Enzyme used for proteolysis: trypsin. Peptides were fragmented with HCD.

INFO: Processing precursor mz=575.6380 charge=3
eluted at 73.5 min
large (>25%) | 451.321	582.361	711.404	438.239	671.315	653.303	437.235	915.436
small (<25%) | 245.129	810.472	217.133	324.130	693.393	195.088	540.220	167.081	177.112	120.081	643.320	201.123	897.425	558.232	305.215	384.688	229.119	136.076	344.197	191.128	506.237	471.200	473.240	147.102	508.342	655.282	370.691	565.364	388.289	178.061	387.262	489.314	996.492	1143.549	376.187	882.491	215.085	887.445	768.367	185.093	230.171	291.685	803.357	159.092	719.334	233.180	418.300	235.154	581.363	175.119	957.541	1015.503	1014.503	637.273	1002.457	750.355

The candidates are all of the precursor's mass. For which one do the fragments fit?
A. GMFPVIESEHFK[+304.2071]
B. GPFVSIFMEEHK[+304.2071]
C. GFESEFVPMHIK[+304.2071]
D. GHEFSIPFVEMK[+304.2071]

Which one? D, GHEFSIPFVEMK[+304.2071]. Matched fragment ions of the b and y series: 1 for A, 1 for B, 1 for C and 16 for D.

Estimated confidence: 99%
Peak identities: y1 451.32, y2 582.36, y2 2+ 291.69, y3 711.40, y4 810.47, y5 957.54, b2 195.09, b3 324.13, b4 471.20, b5 558.23, b6 671.32, b7 768.37, b7 2+ 384.69, b8 915.44, b9 1014.50, b10 1143.55, y3-H2O 693.39, b5-H2O 540.22, b6-H2O 653.30, b7-H2O 750.36, b8-H2O 897.43, b9-H2O 996.49, a6 643.32, a8 887.45, SI internal 201.12, PF-CO internal 217.13, VE internal 229.12, PF internal 245.13, PFV internal 344.20, FVE internal 376.19, PFVE internal 473.24, immonium F 120.08, whole tag 305.22, b9 isotope 1015.50